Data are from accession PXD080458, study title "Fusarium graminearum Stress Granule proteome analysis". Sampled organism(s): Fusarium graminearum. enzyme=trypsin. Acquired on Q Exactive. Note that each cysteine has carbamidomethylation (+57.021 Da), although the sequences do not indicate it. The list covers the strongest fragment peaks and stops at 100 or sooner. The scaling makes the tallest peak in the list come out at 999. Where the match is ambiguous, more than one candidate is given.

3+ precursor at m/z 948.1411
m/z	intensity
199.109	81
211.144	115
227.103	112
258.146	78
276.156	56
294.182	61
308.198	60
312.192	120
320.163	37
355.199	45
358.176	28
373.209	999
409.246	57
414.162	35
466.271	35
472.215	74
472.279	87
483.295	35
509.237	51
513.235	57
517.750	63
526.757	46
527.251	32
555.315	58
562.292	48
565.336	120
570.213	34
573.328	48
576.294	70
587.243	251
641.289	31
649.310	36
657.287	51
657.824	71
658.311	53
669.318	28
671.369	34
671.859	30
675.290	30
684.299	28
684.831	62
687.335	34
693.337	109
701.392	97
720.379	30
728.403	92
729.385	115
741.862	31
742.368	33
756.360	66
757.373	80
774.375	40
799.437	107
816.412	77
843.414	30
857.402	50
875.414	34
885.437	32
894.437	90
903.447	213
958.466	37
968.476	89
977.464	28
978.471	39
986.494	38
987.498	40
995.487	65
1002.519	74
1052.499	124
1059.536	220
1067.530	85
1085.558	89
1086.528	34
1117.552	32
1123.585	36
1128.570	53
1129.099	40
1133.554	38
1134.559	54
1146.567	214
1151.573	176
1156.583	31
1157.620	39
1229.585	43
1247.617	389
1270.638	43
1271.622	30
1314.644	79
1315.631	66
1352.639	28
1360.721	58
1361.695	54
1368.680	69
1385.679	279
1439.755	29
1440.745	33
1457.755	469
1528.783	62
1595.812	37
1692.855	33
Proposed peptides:
1. DNKNDPPLTGVYAPITSGVSDQTVPEK (0.99)
Theoretical neutral mass: 2841.4032 Da; Mass error: -0.6 ppm; Matched intensity: 77%; Bond coverage: 22 of 26; Source protein: Alpha/beta hydrolase fold-3 domain-containing protein (FUG_LOCUS145494, A0A2H3G2C8); Species: Gibberella zeae; Order not shown by the fragments: D1-K3, P7-L8, E26-K27
Ions assigned: 373.209 is y3 | 1457.755 is y14 | 1247.617 is y12 | 1385.679 is b13 | 587.243 is b5 | 1059.536 is y10 | 1146.567 is y11 | 903.447 is y8 | 1151.573 is b11 | 1052.499 is b10 | 312.192 is internal PLT | 565.336 is internal PPLTGV | 729.385 is y14++ | 211.144 is internal PL | 227.103 is internal PE | 693.337 is b13++ | 701.392 is y6 | 894.437 is b8 | 472.279 is y4 | 199.109 is internal PE-CO | 1314.644 is b12 | 258.146 is y2-H2O | 816.412 is y7 | 472.215 is b4 | 1002.519 is y9 | 657.824 is b12++ | 576.294 is b11++ | 995.487 is b9 | 517.750 is b10-H2O++ | 1528.783 is y15 | 684.831 is b13-NH3++ | 294.182 is internal PLT-H2O | 308.198 is internal PPL | 555.315 is y5-H2O | 1360.721 is y13 | 409.246 is internal PPLT | 276.156 is y2 | 1134.559 is b11-NH3 | 1128.570 is y11-H2O | 573.328 is y5 | 526.757 is b10++ | 355.199 is y3-H2O | 978.471 is b9-NH3 | 1133.554 is b11-H2O | 1595.812 is b15 | 320.163 is internal GVY | 1123.585 is a11 | 649.310 is b12-NH3++ | 466.271 is internal PPLTG | 570.213 is b5-NH3 | 1440.745 is y14-NH3 | 742.368 is b14++ M+1 | 885.437 is y8-H2O | 741.862 is b14++ | 671.859 is y13-H2O++ | 720.379 is y14-H2O++ | 1439.755 is y14-H2O | 684.299 is b6 | 977.464 is b9-H2O | 358.176 is b3